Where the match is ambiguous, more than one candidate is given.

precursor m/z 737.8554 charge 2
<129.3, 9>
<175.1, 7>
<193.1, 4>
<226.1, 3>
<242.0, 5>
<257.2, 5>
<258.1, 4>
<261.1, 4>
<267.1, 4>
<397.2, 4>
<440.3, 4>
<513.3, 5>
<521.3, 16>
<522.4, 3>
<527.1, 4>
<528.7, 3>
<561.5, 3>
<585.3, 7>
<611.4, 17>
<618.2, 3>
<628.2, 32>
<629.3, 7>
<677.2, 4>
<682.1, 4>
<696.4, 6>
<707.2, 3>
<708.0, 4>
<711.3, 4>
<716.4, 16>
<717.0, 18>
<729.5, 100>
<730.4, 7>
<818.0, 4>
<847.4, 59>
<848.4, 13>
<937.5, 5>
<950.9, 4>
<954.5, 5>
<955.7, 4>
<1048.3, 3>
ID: [Carbamyl]-RIEADPNDFQAR (0.35); or other (0.65)
Interpreted peaks:
* 175.1 = y1
* 513.3 = b4
* 521.3 = y4
* 522.4 = y4 isotope
* 611.4 = b5-17
* 628.2 = b5
* 629.3 = b5 isotope
* 847.4 = y7
* 848.4 = y7 isotope
* 937.5 = b8-17
* 954.5 = b8

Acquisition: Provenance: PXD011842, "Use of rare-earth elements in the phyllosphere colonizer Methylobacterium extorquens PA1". Sample species: Methylorubrum extorquens PA1. Sample conditions: strain: PA1; material: bacterial cells; setting: in planta (Arabidopsis thaliana phyllosphere). The protease here was trypsin. For these measurements the instrument was Orbitrap Fusion and fragmentation was done by HCD. Fragment tolerance: 0.5 m/z.